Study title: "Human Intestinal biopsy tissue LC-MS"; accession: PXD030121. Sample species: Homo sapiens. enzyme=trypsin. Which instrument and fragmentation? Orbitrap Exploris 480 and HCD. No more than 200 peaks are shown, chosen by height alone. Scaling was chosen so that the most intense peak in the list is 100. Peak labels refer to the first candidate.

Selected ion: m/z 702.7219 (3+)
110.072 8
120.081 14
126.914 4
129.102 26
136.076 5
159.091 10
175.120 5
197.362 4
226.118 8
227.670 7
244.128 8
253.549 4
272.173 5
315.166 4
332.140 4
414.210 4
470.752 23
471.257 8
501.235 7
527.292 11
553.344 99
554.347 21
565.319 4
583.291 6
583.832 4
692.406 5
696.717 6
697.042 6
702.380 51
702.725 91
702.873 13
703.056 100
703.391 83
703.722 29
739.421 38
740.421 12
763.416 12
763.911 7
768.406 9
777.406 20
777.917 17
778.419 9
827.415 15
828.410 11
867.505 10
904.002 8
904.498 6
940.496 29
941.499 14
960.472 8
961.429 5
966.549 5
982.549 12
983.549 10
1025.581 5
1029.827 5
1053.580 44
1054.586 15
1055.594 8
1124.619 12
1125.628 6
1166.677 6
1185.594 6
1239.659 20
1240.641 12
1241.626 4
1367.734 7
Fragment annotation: imm(F) at 120.081, imm(W) at 159.091, y1+ at 175.120, internal PQ at 226.118, internal DK at 244.128, y2+ at 272.173, internal ADK at 315.166, b8++ at 414.210, b9++ at 470.752, b9++ 13C at 471.257, b10++ at 527.292, y5+ at 553.344, y5+ 13C at 554.347, b6+ at 583.291, y10++ at 583.832, p-H2O+++ at 696.717, p-NH3+++ at 697.042, p+++ at 702.725, p+++ 13C at 703.056, p+++ 13C2 at 703.391, p+++ 13C3 at 703.722, y6+ at 739.421, y6+ 13C at 740.421, b14-H2O++ at 768.406, b14++ at 777.406, b8+ at 827.415, y7+ at 867.505, b9+ at 940.496, b9+ 13C at 941.499, y8+ at 982.549, y8+ 13C at 983.549, a10+ at 1025.581, b10+ at 1053.580, b10+ 13C at 1054.586, b10+ 13C2 at 1055.594, b11+ at 1124.619, b11+ 13C at 1125.628, y10+ at 1166.677, b12+ at 1239.659, b13+ at 1367.734
Sequences that fit: {"GSRPQGPFLIADKWPALPR": 0.99}
Modified residues: none | Calculated mass: 2105.1534 Da | Mass error: -4.5 ppm | Explained intensity: 76% | Cleavages seen: 10 of 18